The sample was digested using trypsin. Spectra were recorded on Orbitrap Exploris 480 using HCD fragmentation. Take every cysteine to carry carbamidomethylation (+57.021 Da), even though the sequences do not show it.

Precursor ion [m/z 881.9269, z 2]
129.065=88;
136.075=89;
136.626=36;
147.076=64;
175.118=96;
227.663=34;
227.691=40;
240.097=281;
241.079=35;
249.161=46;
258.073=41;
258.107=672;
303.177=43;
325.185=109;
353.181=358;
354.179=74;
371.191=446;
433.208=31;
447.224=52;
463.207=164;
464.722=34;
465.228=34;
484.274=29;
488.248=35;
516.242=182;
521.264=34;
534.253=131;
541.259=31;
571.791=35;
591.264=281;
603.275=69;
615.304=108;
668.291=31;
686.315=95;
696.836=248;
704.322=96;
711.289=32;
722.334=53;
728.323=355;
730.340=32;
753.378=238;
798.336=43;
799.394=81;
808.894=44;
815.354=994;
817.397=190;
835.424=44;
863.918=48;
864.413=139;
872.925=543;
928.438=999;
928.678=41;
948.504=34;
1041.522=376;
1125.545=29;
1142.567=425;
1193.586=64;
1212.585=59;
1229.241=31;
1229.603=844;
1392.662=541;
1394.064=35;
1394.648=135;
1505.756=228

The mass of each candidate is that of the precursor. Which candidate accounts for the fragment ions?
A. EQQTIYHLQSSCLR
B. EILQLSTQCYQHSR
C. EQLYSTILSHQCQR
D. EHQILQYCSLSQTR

EQLYSTILSHQCQR (C). The counts of b and y ions that match are 5 for A, 4 for B, 24 for C and 2 for D.

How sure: confident, 99%
Fragment annotation:
| m/z | ion |
|---|---|
| 175.118 | y1+ |
| 303.177 | y2+ |
| 463.207 | y3+ |
| 591.264 | y4+ |
| 728.323 | y5+ |
| 815.354 | y6+ |
| 928.438 | y7+ |
| 464.722 | y7++ |
| 1041.522 | y8+ |
| 521.264 | y8++ |
| 1142.567 | y9+ |
| 571.791 | y9++ |
| 1229.603 | y10+ |
| 615.304 | y10++ |
| 1392.662 | y11+ |
| 696.836 | y11++ |
| 1505.756 | y12+ |
| 753.378 | y12++ |
| 258.107 | b2+ |
| 371.191 | b3+ |
| 534.253 | b4+ |
| 722.334 | b6+ |
| 835.424 | b7+ |
| 948.504 | b8+ |
| 798.336 | y6-NH3+ |
| 1125.545 | y9-NH3+ |
| 1212.585 | y10-NH3+ |
| 808.894 | y13-NH3++ |
| 240.097 | b2-H2O+ |
| 241.079 | b2-NH3+ |
| 353.181 | b3-H2O+ |
| 516.242 | b4-H2O+ |
| 603.275 | b5-H2O+ |
| 704.322 | b6-H2O+ |
| 872.925 | parent-H2O++ |
| 136.075 | Imm-Y |
| 465.228 | y7++ iso1 |